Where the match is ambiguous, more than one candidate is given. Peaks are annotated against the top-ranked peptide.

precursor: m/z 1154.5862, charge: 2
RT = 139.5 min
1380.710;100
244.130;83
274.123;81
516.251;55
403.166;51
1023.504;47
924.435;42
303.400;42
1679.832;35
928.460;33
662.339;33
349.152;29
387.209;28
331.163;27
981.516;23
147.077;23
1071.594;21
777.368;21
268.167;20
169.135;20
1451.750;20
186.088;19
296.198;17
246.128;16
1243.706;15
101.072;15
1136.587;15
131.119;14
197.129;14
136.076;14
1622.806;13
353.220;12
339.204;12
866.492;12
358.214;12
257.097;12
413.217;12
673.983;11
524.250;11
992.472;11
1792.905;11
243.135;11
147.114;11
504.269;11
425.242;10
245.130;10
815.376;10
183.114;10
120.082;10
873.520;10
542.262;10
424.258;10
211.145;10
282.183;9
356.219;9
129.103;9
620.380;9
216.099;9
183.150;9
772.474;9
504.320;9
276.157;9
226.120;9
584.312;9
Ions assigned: 147.11 y1, 276.16 y2, 504.27 y4, 662.34 y6, 777.37 y7, 924.44 y8, 1023.50 y9, 1136.59 y10, 1380.71 y12, 1451.75 y13, 1622.81 y15, 1679.83 y16, 1792.91 y17, 274.12 b2, 387.21 b3, 516.25 b4, 928.46 b9, 129.10 y1-H2O, 246.13 a2, 186.09 NA internal, 243.14 LE internal, 245.13 PF internal, 356.22 LEL internal, 358.21 PFI internal, 403.17 C[+57.0215]LE internal, 120.08 F immonium
Candidate: IC[+57.0215]LELGGNAPFIVFDSADIEK (high, 99%)
PTMs: carbamidomethylation on C2
Intensity explained: 54%
Bonds covered: 15 of 20
Precursor neutral mass: 2307.158 Da
Order not shown by the fragments: I1-C2, G7-N8, P10-F11, S16-A17, D18-I19

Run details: Species sampled: Drosophila melanogaster. enzyme=trypsin. Fragmentation = HCD.